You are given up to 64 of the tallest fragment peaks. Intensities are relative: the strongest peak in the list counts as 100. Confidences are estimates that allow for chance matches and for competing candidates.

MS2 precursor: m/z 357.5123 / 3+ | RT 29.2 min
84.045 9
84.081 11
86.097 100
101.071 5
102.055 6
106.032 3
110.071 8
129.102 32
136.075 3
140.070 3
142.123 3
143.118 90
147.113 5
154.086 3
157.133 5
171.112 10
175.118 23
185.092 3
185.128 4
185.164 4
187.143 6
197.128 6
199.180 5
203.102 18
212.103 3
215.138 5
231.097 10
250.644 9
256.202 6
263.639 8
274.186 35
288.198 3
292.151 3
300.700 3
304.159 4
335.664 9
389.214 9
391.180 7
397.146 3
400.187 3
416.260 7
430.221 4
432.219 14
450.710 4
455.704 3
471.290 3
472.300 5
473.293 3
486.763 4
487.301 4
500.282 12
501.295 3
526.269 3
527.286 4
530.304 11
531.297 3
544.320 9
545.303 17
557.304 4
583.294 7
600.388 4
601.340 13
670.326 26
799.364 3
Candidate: GLTESGHDVR
Est. probability: 99%
Molecular formula: C43H71N15O17
Monoisotopic mass: 1069.5152 Da
Precursor mass error: -0.2 ppm
Share of listed intensity explained: 62%
Bond coverage: 8 of 9
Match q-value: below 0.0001
Source protein: Coenzyme A biosynthesis bifunctional protein CoaBC (coaBC, A0A9R0U847)
Species: Amycolatopsis mediterranei
Observed mass: 1069.515 Da
Order taken from the database: G1-L2
Ions assigned:
84.045 9 Imm-E-H2O
84.081 11 n/a
86.097 100 Imm-L/I
101.071 5 n/a
102.055 6 Imm-E
106.032 3 n/a
110.071 8 Imm-H
129.102 32 n/a
136.075 3 n/a
140.070 3 n/a
142.123 3 n/a
143.118 90 a2
147.113 5 n/a
154.086 3 n/a
157.133 5 n/a
171.112 10 b2
175.118 23 y1
185.092 3 n/a
185.128 4 n/a
185.164 4 n/a
187.143 6 LT-CO internal
197.128 6 LT-H2O internal
199.180 5 n/a
203.102 18 TE-CO internal
212.103 3 n/a
215.138 5 LT internal
231.097 10 TE internal
250.644 9 n/a
256.202 6 n/a
263.639 8 y4^2
274.186 35 y2
288.198 3 n/a
292.151 3 y5^2
300.700 3 n/a
304.159 4 n/a
335.664 9 y6^2
389.214 9 y3
391.180 7 y7-H2O^2
397.146 3 SGHD internal
400.187 3 y7^2
416.260 7 n/a
430.221 4 n/a
432.219 14 n/a
450.710 4 y8^2
455.704 3 n/a
471.290 3 n/a
472.300 5 n/a
473.293 3 n/a
486.763 4 n/a
487.301 4 n/a
500.282 12 n/a
501.295 3 n/a
526.269 3 y4
527.286 4 n/a
530.304 11 n/a
531.297 3 n/a
544.320 9 n/a
545.303 17 n/a
557.304 4 n/a
583.294 7 y5
600.388 4 n/a
601.340 13 n/a
670.326 26 y6
799.364 3 y7

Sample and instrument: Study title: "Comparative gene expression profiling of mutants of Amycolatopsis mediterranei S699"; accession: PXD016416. Sample source (organism): Amycolatopsis mediterranei S699. Sample conditions: material: cells. The digest was prepared with trypsin. The experiment used Q Exactive as its mass spectrometer.